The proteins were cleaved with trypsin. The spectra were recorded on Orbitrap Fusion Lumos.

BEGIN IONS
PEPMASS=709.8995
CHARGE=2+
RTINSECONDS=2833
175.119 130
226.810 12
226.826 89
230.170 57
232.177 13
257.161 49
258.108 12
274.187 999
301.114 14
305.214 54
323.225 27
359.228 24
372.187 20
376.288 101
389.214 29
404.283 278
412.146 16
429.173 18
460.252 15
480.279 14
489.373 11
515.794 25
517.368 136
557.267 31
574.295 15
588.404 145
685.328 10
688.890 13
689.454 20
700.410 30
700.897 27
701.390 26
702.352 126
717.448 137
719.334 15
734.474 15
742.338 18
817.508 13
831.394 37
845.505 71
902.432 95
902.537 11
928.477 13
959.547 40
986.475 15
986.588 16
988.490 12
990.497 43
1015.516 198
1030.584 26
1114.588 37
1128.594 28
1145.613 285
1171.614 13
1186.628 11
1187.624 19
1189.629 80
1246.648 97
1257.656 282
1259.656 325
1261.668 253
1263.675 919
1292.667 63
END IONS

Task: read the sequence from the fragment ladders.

Converting the precursor at m/z 709.8995 (2+) to neutral mass gives 1417.784 Da.

y series, C-terminal residue first, counted from water plus a proton (19.018):
y1 175.119: +156.101 = R
y2 274.187: +99.068 = V
y3 389.214: +115.027 = D
y4 460.252: +71.038 = A
y5 574.295: +114.043 = N
y6 702.352: +128.057 = Q
y7 831.394: +129.042 = E
y8 902.432: +71.038 = A
y9 1015.516: +113.084 = L/I
Last y ion to whole peptide (MH+): 403.28 = V with the terminal +304.21

b ladder, starting at 1.007 for a proton, read from the N-terminus:
b1 404.283: +403.276 = V with the terminal +304.21
b2 517.368: +113.085 = L/I
b3 588.404: +71.036 = A
b4 717.448: +129.044 = E
b5 845.505: +128.057 = Q
b6 959.547: +114.042 = N
b7 1030.584: +71.037 = A
b8 1145.613: +115.029 = D
(MH+ - H2O) less the final b ion: 255.17 = possibly R + V (order not shown)

(+304.21)-VLAEQNADVR matches; calculated mass 1417.785 Da. These steps cannot tell L from I.

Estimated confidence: very high, 99%
Matched peaks:
mz,ion
175.119,y1
257.161,y2-NH3
258.108,internal EQ
274.187,y2
301.114,internal NAD
305.214,cleaved tag
372.187,y3-NH3
376.288,a1
389.214,y3
404.283,b1
429.173,internal QNAD
460.252,y4
489.373,a2
517.368,b2
557.267,y5-NH3
574.295,y5
588.404,b3
685.328,y6-NH3
689.454,a4
700.897,p-H2O 2+
701.390,p-NH3 2+
702.352,y6
717.448,b4
817.508,a5
831.394,y7
845.505,b5
902.432,y8
959.547,b6
1015.516,y9
1030.584,b7
1128.594,b8-NH3
1145.613,b8